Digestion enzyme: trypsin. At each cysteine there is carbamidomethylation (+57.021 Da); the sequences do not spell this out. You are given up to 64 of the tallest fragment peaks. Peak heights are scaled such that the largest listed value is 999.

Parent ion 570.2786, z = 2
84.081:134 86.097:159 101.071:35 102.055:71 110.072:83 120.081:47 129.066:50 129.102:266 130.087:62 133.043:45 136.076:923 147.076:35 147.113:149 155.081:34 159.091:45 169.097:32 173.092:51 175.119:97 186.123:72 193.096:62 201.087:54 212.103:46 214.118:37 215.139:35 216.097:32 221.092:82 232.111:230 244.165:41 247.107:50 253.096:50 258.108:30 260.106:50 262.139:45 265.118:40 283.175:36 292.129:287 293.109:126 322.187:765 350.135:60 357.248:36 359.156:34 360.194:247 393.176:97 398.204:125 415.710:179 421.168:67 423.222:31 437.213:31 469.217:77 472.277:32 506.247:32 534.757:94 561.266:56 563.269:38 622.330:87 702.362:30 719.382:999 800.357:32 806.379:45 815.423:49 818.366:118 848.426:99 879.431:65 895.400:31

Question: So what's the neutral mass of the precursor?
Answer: First m/z − 1.00728, then × 2: 1138.543 Da.

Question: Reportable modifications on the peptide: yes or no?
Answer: Nope.

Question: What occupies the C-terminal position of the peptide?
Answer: R (arginine).

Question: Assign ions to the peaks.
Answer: 175.119 y1 +R | 322.187 y2 +F | 437.213 y3 +D | 622.330 y5 +GK | 719.382 y6 +P | 360.194 y6^2 | 848.426 y7 +E | 506.247 y8^2 +Y | 534.757 y9^2 +G | 129.066 b2 +AG | 292.129 b3 +Y | 421.168 b4 +E | 818.366 b8 | 702.362 y6-NH3 | 415.710 y7-H2O^2 | 800.357 b8-H2O | 101.071 a2 | 393.176 a4 | 561.266 precursor-H2O^2 | 155.081 internal-PG | 186.123 internal-GK | 193.096 internal-GY-CO | 221.092 internal-GY | 283.175 internal-PGK | 350.135 internal-GYE | 398.204 internal-PGKD | 84.081 imm. K-NH3 | 102.055 imm. E | 120.081 imm. F | 136.076 imm. Y

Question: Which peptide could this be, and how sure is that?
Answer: AGYEPGKDFR
P(correct): 0.99
Could also be: none close

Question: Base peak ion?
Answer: m/z 719.382 represents y6, namely the last 6 residues (PGKDFR), charge 1+.

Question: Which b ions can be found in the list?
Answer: b2, b3, b4 and b8.

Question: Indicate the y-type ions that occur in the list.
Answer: y1, y2, y3, y5, y6, y7, y8 and y9.

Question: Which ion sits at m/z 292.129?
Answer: The ion b3 gives the peak at m/z 292.129; it corresponds to the first 3 residues (AGY), charge 1+.